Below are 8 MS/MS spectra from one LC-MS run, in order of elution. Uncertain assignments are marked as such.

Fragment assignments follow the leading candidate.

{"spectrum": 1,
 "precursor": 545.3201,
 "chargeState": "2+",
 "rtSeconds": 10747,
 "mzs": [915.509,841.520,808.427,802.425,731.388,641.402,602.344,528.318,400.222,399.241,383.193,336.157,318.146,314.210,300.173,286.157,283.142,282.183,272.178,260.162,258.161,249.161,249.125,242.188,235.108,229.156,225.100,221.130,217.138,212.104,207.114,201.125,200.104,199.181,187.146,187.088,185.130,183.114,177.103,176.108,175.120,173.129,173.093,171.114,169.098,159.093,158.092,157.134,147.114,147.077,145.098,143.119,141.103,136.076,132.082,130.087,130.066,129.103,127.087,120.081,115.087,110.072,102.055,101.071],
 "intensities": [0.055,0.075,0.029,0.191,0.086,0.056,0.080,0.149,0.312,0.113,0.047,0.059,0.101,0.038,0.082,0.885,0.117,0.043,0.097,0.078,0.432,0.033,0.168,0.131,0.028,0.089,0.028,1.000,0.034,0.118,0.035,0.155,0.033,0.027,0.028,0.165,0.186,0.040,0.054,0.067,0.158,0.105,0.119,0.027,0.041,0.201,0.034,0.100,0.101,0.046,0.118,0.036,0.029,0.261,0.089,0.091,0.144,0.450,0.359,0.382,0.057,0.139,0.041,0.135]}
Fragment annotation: 400.222 (y4), 528.318 (y5), 641.402 (y6), 841.520 (y8), 249.125 (b2), 336.157 (b3), 171.114 (y2-H2O), 383.193 (y4-NH3), 318.146 (b3-H2O), 221.130 (a2), 283.142 (internal PNA), 314.210 (internal SII), 120.081 (Imm-F)
Ranking:
#1 TFSIIKPNAV, 85%
Precursor neutral mass: 1088.626 Da

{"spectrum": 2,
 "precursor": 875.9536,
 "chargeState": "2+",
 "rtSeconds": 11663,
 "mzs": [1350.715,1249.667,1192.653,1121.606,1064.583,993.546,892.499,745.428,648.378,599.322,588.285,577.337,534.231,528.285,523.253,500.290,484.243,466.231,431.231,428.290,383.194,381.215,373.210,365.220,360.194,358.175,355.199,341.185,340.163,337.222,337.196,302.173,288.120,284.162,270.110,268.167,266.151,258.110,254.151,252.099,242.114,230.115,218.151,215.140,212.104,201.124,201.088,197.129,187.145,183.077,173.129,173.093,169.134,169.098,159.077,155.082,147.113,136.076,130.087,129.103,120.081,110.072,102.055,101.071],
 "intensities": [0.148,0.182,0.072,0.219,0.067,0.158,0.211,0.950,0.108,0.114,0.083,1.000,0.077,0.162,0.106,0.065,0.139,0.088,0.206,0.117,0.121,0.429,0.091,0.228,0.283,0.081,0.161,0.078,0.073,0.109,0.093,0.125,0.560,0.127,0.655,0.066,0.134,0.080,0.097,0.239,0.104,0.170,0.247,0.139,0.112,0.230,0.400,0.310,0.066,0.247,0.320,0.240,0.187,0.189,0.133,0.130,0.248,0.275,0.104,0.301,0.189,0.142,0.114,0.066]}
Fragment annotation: 147.113 (y1), 218.151 (y2), 381.215 (y3), 577.337 (y5), 648.378 (y6), 745.428 (y7), 892.499 (y8), 993.546 (y9), 1064.583 (y10), 1121.606 (y11), 1192.653 (y12), 1249.667 (y13), 1350.715 (y14), 201.088 (b2), 288.120 (b3), 129.103 (y1-H2O), 130.087 (y1-NH3), 201.124 (y2-NH3), 183.077 (b2-H2O), 270.110 (b3-H2O), 383.194 (b4-H2O), 484.243 (b5-H2O), 102.055 (a1), 173.093 (a2), 159.077 (internal AS), 169.098 (internal PA), 169.134 (internal PV-CO), 187.145 (internal LT-CO), 197.129 (internal PV), 212.104 (internal TGA-H2O), 215.140 (internal LT), 230.115 (internal TGA), 266.151 (internal PAP), 268.167 (internal APV), 284.162 (internal SLT-H2O), 302.173 (internal SLT), 360.194 (internal PVY), 365.220 (internal PAPV), 373.210 (internal ASLT), 431.231 (internal APVY), 528.285 (internal PAPVY), 599.322 (internal PAPVYA), 120.081 (Imm-F), 136.076 (Imm-Y)
Ranking:
#1 EASLTGAGATFPAPVYAK, 99%
Precursor neutral mass: 1749.893 Da

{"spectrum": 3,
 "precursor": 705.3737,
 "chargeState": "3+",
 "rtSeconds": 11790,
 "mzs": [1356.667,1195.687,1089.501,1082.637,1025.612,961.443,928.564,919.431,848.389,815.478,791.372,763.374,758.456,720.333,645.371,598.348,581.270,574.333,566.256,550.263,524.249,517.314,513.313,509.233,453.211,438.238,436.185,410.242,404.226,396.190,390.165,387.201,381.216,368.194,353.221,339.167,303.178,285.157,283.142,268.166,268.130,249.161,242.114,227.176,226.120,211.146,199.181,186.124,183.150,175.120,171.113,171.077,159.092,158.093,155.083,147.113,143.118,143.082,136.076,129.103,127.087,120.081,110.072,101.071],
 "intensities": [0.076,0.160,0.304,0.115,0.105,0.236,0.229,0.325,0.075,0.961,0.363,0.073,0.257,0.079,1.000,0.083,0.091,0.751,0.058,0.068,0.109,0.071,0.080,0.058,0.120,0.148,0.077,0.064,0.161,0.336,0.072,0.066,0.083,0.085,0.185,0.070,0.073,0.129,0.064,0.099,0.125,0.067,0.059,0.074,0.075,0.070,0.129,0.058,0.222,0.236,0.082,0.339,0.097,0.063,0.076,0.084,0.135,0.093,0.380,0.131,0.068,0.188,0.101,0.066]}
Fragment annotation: 175.120 (y1), 303.178 (y3), 404.226 (y4), 517.314 (y5), 574.333 (y6), 645.371 (y7), 758.456 (y8), 815.478 (y9), 928.564 (y10), 1025.612 (y11), 513.313 (y11^2), 1082.637 (y12), 1195.687 (y13), 598.348 (y13^2), 242.114 (b3), 396.190 (b5), 524.249 (b6), 581.270 (b7), 791.372 (b9), 848.389 (b10), 919.431 (b11), 1089.501 (b13), 1356.667 (b16), 158.093 (y1-NH3), 387.201 (y4-NH3), 101.071 (a2), 368.194 (a5), 763.374 (a9), 127.087 (internal GP-CO), 143.082 (internal P[Oxidation]G-CO), 143.118 (internal LG-CO), 155.083 (internal GP), 171.077 (internal P[Oxidation]G), 171.113 (internal LG), 183.150 (internal PL-CO), 211.146 (internal PL), 226.120 (internal PQ), 268.130 (internal P[Oxidation]GP), 268.166 (internal GPL), 283.142 (internal GPQ), 339.167 (internal AP[Oxidation]GP), 381.216 (internal P[Oxidation]GPL), 438.238 (internal P[Oxidation]GPLG), 453.211 (internal P[Oxidation]GPQG), 550.263 (internal P[Oxidation]GPQGP)
Ranking:
#1 GAP[Oxidation]GPQGPP[Oxidation]GAP[Oxidation]GPLGIAGLTGAR, 45%
#2 GAPGP[Oxidation]QGPP[Oxidation]GAP[Oxidation]GPLGIAGLTGAR, 25%
Precursor neutral mass: 2113.099 Da

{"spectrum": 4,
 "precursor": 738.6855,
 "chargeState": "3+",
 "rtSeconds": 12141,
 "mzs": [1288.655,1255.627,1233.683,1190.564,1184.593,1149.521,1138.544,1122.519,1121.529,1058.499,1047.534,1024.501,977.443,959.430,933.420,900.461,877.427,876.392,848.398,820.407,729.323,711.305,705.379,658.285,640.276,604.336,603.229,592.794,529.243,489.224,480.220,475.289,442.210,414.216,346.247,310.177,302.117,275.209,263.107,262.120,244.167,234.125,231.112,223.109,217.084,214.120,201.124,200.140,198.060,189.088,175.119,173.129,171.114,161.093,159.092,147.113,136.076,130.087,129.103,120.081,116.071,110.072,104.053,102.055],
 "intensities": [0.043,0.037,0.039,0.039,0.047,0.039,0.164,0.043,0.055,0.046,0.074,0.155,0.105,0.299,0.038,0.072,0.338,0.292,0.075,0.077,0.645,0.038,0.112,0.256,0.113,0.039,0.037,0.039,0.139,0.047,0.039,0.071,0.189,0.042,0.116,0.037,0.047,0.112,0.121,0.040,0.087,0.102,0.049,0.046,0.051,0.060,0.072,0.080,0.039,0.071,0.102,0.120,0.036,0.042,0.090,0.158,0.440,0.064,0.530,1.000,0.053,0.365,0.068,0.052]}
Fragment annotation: 147.113 (y1), 275.209 (y2), 346.247 (y3), 475.289 (y4), 604.336 (y5), 705.379 (y6), 820.407 (y7), 877.427 (y8), 1024.501 (y9), 1138.544 (y10), 442.210 (b3), 529.243 (b4), 658.285 (b5), 729.323 (b6), 876.392 (b7), 977.443 (b8), 489.224 (b8^2), 1190.564 (b10), 129.103 (y1-H2O), 130.087 (y1-NH3), 640.276 (b5-H2O), 959.430 (b8-H2O), 480.220 (b8-H2O^2), 1058.499 (b9-H2O), 414.216 (a3), 848.398 (a7), 173.129 (internal TV-CO), 189.088 (internal SE-CO), 200.140 (internal AK), 201.124 (internal TV), 214.120 (internal VN), 217.084 (internal SE), 234.125 (internal NF-CO), 262.120 (internal NF), 102.055 (Imm-E), 110.072 (Imm-H), 120.081 (Imm-F), 136.076 (Imm-Y)
Ranking:
#1 [Formyl]-LYHSEAFTVNFGDTEEAKK, 85%
Precursor neutral mass: 2213.035 Da

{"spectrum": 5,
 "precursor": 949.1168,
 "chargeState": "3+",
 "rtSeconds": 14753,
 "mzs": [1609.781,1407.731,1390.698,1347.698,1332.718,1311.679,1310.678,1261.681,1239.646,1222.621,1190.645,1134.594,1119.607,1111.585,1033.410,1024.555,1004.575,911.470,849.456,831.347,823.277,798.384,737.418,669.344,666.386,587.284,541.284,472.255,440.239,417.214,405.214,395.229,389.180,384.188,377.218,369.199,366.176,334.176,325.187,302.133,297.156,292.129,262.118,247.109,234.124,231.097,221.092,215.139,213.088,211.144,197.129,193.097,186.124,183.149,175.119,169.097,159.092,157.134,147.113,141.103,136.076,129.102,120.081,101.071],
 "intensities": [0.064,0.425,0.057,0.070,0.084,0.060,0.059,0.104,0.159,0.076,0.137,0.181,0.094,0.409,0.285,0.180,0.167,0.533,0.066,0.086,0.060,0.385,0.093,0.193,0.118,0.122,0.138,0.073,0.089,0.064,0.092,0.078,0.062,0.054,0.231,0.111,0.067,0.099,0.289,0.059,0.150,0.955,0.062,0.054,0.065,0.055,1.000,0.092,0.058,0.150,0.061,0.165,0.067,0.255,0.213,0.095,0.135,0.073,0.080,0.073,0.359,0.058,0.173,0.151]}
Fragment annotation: 175.119 (y1), 369.199 (y3), 440.239 (y4), 541.284 (y5), 669.344 (y6), 798.384 (y7), 911.470 (y8), 1024.555 (y9), 1111.585 (y10), 1239.646 (y11), 1310.678 (y12), 1407.731 (y13), 1609.781 (y15), 221.092 (b2), 292.129 (b3), 405.214 (b4), 1222.621 (y11-NH3), 1390.698 (y13-NH3), 193.097 (a2), 377.218 (a4), 141.103 (internal PA-CO), 169.097 (internal PA), 183.149 (internal IP-CO), 211.144 (internal IP), 213.088 (internal DP), 297.156 (internal PAQ), 384.188 (internal PAQS), 101.071 (Imm-Q), 120.081 (Imm-F), 136.076 (Imm-Y), 1311.679 (y12 M+1)
Ranking:
#1 YGAIPIN[Deamidated]FDEDSDPAQSIIEQTAGHR, 65%
#2 YGAIPINFDEDSDPAQSIIEQTAGHR selected as M+1, 25%
Precursor neutral mass: 2844.329 Da

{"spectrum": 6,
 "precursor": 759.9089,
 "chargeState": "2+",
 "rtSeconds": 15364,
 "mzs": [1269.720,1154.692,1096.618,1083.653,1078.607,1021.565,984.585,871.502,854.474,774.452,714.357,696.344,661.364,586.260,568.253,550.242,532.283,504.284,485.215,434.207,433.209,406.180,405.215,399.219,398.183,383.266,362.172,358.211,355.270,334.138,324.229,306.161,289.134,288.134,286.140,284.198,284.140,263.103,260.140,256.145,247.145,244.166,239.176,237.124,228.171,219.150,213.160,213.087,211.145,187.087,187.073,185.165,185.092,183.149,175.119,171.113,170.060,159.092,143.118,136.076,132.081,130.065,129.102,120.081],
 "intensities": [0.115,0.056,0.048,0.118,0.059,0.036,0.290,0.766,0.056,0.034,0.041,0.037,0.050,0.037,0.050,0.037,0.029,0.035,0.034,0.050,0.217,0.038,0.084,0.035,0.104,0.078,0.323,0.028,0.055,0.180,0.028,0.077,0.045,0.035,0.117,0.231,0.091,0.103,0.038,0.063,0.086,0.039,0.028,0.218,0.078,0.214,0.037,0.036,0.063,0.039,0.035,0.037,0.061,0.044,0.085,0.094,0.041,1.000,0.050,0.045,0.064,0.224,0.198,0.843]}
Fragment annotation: 237.124 (y2), 171.113 (b2), 284.198 (b3), 383.266 (b4), 1096.618 (b10), 1078.607 (b10-H2O), 143.118 (a2), 355.270 (a4), 398.183 (internal PWN), 485.215 (internal PWNS), 586.260 (internal PWNST), 120.081 (Imm-F), 159.092 (Imm-W)
Ranking:
#1 LGIVKPWNSTWFA, 65%
Precursor neutral mass: 1517.803 Da

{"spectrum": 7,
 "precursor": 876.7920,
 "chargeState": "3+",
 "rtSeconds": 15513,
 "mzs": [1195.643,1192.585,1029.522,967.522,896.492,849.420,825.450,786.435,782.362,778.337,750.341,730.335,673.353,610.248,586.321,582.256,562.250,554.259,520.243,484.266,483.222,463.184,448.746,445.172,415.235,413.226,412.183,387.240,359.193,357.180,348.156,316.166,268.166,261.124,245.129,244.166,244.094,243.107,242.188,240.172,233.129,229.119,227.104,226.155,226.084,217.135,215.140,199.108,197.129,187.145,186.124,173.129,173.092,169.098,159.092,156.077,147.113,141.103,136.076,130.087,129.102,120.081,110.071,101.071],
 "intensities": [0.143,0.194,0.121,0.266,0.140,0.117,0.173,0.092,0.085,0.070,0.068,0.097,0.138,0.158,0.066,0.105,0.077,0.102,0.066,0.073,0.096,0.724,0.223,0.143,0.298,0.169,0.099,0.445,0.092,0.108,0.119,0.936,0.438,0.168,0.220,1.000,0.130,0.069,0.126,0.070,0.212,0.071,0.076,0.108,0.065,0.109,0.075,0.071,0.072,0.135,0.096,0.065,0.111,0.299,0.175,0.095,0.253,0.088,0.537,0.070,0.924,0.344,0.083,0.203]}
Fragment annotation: 147.113 (y1), 244.166 (y2), 359.193 (y3), 586.321 (y5), 673.353 (y6), 786.435 (y7), 1029.522 (y9), 1192.585 (y10), 173.092 (b2), 825.450 (b8), 413.226 (b8^2), 896.492 (b9), 448.746 (b9^2), 967.522 (b10), 484.266 (b10^2), 1195.643 (b12), 129.102 (y1-H2O), 130.087 (y1-NH3), 226.155 (y2-H2O), 268.166 (b3-H2O), 849.420 (b16-NH3^2), 357.180 (internal LDQ), 412.183 (internal PEGQ), 483.222 (internal PEGQA), 520.243 (internal DQLY), 554.259 (internal PEGQAA), 101.071 (Imm-Q), 136.076 (Imm-Y)
Ranking:
#1 ATLKPEGQAALDQLYS[Formyl]QLSNLDPK, 85%
Precursor neutral mass: 2627.354 Da

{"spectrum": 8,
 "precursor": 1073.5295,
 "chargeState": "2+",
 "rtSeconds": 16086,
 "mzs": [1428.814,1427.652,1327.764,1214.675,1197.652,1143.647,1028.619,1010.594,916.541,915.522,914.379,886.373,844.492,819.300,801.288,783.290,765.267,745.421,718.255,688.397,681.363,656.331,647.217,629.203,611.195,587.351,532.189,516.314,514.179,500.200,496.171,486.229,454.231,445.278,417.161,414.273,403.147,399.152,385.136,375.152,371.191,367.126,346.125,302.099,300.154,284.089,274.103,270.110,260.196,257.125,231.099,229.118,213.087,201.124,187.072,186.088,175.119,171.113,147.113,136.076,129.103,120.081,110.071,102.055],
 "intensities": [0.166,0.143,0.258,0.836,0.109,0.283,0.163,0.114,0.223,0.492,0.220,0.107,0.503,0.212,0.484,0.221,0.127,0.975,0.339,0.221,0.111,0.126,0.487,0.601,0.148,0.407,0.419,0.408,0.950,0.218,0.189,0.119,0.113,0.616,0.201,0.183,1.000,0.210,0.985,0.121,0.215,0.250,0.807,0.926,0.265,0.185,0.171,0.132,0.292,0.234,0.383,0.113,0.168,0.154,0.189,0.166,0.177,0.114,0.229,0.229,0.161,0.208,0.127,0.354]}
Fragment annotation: 147.113 (y1), 260.196 (y2), 445.278 (y4), 516.314 (y5), 587.351 (y6), 688.397 (y7), 745.421 (y8), 844.492 (y9), 915.522 (y10), 1028.619 (y11), 1143.647 (y12), 1214.675 (y13), 1327.764 (y14), 1428.814 (y15), 302.099 (b3), 403.147 (b4), 532.189 (b5), 647.217 (b6), 718.255 (b7), 819.300 (b8), 129.103 (y1-H2O), 1010.594 (y11-H2O), 1197.652 (y13-NH3), 284.089 (b3-H2O), 385.136 (b4-H2O), 514.179 (b5-H2O), 629.203 (b6-H2O), 801.288 (b8-H2O), 914.379 (b9-H2O), 274.103 (a3), 375.152 (a4), 171.113 (internal AV), 186.088 (internal GQ), 187.072 (internal GE), 201.124 (internal DL-CO), 213.087 (internal ET-H2O), 229.118 (internal DL), 231.099 (internal ET), 257.125 (internal AGQ), 300.154 (internal IAD), 346.125 (internal TED), 371.191 (internal ADLA), 417.161 (internal GETE), 102.055 (Imm-E)
Ranking:
#1 [Formyl]-SGETEDATIADLAVGTAAGQIK, 90%
Precursor neutral mass: 2145.044 Da

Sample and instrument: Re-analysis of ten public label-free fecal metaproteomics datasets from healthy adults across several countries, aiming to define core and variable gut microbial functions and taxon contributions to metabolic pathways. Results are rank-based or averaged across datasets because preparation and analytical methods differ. Fecal samples from existing datasets; LC-MS/MS data-dependent label-free acquisition on Orbitrap instruments, no subcellular or offline peptide fractionation; preparation per original studies. Proteolytic enzyme: trypsin. Which instrument and fragmentation? orbitrap and HCD.